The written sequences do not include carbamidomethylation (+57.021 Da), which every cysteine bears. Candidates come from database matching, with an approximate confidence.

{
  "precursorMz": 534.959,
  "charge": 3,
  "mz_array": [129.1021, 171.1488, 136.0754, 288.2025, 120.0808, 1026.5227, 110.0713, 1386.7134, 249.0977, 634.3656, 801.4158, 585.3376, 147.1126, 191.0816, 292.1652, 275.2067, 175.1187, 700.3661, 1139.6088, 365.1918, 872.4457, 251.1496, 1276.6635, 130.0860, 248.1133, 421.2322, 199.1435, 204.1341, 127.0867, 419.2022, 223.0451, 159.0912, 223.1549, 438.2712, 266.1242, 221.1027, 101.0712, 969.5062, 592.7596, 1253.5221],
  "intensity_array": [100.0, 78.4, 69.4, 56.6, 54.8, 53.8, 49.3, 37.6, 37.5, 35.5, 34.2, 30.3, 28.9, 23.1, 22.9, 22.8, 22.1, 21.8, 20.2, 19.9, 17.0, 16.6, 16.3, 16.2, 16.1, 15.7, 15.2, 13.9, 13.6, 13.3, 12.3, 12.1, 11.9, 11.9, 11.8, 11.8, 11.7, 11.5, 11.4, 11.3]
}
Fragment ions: 101.07 [imm(Q)], 110.07 [imm(H)], 120.08 [imm(F)], 129.10 [y1-H2O], 130.09 [y1-NH3], 136.08 [imm(Y)], 147.11 [y1], 171.15 [a2], 199.14 [b2], 223.15 [HL-CO internal], 251.15 [HL internal], 266.12 [QH internal], 275.21 [y2], 292.17 [YK internal], 365.19 [VQH internal], 438.27 [y3], 585.34 [y4], 634.37 [b6], 700.37 [y5], 801.42 [y6], 872.45 [y7], 969.51 [y8], 1026.52 [y9], 1139.61 [y10], 1276.66 [y11], 1386.71 [y12-H2O]
Best hit: VVQHLGPATDFYKK
Assignment confidence: 0.99
Modified residues: none | Molecular formula: C75H115N19O20 | Calculated mass: 1601.8566 Da | Share of listed intensity explained: 75% | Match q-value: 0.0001 | Order taken from the database: none

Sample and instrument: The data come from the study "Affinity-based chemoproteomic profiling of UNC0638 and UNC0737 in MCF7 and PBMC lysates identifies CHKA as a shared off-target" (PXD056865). Biological source: Homo sapiens. Recorded for this sample: strain: peripheral blood mononuclear cells; material: whole cell lysate; extract: affinity pull-down on immobilised UNC0965 (biotinylated UNC0638). The proteins were cleaved with trypsin. These spectra were measured on Q Exactive. Peaks come from MaxQuant's processed lists, in which most multiply charged fragments are given as 1+.